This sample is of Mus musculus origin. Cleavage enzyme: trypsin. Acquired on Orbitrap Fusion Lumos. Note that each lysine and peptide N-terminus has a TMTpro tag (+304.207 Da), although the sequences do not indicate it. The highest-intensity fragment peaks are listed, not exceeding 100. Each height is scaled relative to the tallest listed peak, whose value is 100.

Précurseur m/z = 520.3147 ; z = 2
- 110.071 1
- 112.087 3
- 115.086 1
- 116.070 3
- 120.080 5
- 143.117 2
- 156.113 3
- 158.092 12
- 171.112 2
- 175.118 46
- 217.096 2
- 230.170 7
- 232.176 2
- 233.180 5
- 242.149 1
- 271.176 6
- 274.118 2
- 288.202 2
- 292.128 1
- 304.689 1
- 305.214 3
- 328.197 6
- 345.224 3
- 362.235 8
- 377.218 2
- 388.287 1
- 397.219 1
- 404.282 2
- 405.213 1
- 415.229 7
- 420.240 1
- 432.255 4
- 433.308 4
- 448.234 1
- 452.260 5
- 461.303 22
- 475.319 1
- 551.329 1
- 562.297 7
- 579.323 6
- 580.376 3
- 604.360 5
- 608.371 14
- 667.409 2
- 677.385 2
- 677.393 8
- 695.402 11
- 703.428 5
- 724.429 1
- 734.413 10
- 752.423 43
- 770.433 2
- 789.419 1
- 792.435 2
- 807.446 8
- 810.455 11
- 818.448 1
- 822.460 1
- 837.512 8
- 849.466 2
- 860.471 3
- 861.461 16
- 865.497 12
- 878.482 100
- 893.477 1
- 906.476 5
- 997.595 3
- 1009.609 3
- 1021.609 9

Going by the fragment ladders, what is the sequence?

A precursor at m/z 520.3147 with charge 2+ means a neutral mass of 1038.615 Da.

Starting from water plus a proton (19.018), the y series reads from the C-terminus:
y1 175.118: +156.100 = R
y2 288.202: +113.084 = L/I
y3 345.224: +57.022 = G
y4 432.255: +87.031 = S
y5 579.323: +147.068 = F
MH+ - last y ion: 460.30 = possibly R, or G + V, after taking off the terminal +304.21

b ladder, starting at 1.007 for a proton, read from the N-terminus:
b1 362.235: +361.228 = G with the terminal +304.21
b2 461.303: +99.068 = V
b3 608.371: +147.068 = F
b4 695.402: +87.031 = S
b5 752.423: +57.021 = G
The gap from the last b ion to the whole peptide (MH+, less water) is 269.19, which corresponds to possibly L/I + R

The matched peptide reads GVFSGLR and has a calculated mass of 1038.615 Da. The mass differences alone cannot distinguish L from I.

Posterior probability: 99%
Ion assignments:
112.087 → R-NH3 immonium
120.080 → F immonium
143.117 → internal GL-CO
158.092 → y1-NH3
171.112 → internal GL
175.118 → y1
271.176 → y2-NH3
274.118 → internal FSG-H2O
288.202 → y2
292.128 → internal FSG
305.214 → cleaved tag
328.197 → y3-NH3
345.224 → y3
362.235 → b1
405.213 → internal FSGL
415.229 → y4-NH3
432.255 → y4
433.308 → a2
461.303 → b2
562.297 → y5-NH3
579.323 → y5
580.376 → a3
608.371 → b3
667.409 → a4
677.393 → b4-H2O
695.402 → b4
724.429 → a5
734.413 → b5-H2O
752.423 → b5